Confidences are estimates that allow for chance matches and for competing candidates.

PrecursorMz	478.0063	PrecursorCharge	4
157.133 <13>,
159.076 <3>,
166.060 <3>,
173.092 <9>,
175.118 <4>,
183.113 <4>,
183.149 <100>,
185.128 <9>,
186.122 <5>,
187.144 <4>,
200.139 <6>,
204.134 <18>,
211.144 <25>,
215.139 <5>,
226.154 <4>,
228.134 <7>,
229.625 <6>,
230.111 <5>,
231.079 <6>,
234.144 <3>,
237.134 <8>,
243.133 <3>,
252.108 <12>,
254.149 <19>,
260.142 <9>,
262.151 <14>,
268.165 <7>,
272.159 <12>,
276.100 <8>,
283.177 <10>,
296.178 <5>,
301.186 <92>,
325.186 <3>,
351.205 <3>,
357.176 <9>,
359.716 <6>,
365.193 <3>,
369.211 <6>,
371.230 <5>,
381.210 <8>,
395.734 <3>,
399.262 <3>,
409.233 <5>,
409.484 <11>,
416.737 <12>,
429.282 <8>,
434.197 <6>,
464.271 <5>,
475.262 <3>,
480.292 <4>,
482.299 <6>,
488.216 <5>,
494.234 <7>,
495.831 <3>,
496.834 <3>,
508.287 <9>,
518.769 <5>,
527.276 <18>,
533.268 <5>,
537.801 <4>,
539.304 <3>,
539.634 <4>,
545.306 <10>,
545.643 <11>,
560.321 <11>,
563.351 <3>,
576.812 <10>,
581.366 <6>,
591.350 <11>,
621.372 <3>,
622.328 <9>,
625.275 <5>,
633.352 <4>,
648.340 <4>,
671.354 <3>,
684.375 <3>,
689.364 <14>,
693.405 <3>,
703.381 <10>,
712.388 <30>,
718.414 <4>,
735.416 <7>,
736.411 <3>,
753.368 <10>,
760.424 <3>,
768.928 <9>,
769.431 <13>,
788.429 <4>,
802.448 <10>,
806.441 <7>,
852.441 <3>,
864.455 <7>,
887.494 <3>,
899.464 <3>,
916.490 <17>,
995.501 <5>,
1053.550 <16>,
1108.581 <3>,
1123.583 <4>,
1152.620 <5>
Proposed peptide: SGMPIGTIVHNIEMKPGK, almost certain
Theoretical neutral mass: 1907.9961 Da | Precursor error: -0.0 ppm | Share of listed intensity explained: 49% | Cleavages seen: 13 of 17 | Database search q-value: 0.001 | Precursor neutral mass: 1907.996 Da | Stretches of unproven order: S1-M3, G6-T7, G17-K18
Explained peaks:
204.134,y2
301.186,y3
429.282,y4
560.321,y5
689.364,y6
802.448,y7
916.490,y8
1053.550,y9
527.276,y9++
1152.620,y10
576.812,y10++
633.352,y11++
712.388,y13++
475.262,y13+++
768.928,y14++
545.306,y15+++
409.233,y15++++
276.100,b3
186.122,y2-H2O
283.177,y3-H2O
671.354,y6-H2O
899.464,y8-NH3
518.769,y9-NH3++
703.381,y13-H2O++
760.424,y14-NH3++
254.149,internal IGT-H2O
268.165,internal PIG
272.159,internal IGT
357.176,internal NIE
365.193,internal HNI
369.211,internal PIGT
371.230,internal GTIV
482.299,internal PIGTI
488.216,internal NIEM
494.234,internal HNIE
581.366,internal PIGTIV
545.643,y15+++ isotope
769.431,y14++ isotope

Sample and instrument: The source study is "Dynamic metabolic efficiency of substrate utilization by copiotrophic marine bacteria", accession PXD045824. The study covers Alteromonas macleodii and Ruegeria pomeroyi DSS-3. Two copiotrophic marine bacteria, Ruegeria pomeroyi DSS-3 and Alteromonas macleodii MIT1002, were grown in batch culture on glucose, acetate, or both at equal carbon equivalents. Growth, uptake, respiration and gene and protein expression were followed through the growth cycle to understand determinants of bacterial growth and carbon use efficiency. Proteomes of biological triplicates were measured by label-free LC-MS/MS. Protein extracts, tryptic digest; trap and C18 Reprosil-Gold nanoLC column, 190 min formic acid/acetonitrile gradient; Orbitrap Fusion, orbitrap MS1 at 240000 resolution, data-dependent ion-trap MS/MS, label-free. Sample conditions: strain: DSS-3; material: cells; medium: acetate. The proteins underwent trypsin digestion. Acquisition was done on Orbitrap Fusion.